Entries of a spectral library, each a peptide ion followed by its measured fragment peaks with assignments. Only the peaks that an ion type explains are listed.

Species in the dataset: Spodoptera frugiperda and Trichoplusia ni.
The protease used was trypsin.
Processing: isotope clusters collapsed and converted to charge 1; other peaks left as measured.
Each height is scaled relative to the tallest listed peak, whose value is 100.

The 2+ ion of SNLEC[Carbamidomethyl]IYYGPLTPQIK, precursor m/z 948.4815
[147.1143, 4] y1
[185.0569, 4] b2-NH3
[202.0824, 39] b2
[215.1404, 5] int(LT)
[226.1189, 17] int(PQ)
[243.1337, 18] int(LE)
[260.1983, 5] y2
[315.1669, 7] b3
[339.2032, 5] int(PQI)
[403.1636, 7] int(LEC[Carbamidomethyl])
[444.2076, 6] b4
[485.3076, 100] y4
[586.3637, 7] y5
[796.4887, 20] y7
[853.5125, 43] y8
[1016.5735, 22] y9
[1179.6396, 62] y10
[1292.7338, 6] y11
[1452.7590, 7] y12
Confidence: 99%

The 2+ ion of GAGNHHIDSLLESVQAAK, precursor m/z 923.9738
[129.1022, 6] y1-H2O
[218.1502, 10] y2
[289.1887, 26] y3
[400.2194, 12] y4-NH3
[409.1944, 24] a5
[417.2491, 11] y4
[437.1898, 23] b5
[501.7428, 8] b10++
[546.2529, 13] a6
[558.2838, 15] b11++
[574.2477, 13] b6
[603.3494, 13] y6
[666.3171, 12] b13++
[732.3945, 9] y7
[774.4150, 9] y14++
[915.4643, 14] precursor-NH3++
[1002.4687, 10] b10
[1045.5801, 9] y10
[1115.5541, 11] b11
[1244.6180, 11] b12
[1273.7032, 22] y12
[1313.6243, 48] b13-H2O
[1410.7617, 12] y13
[1846.9475, 100] precursor
Confidence: 99%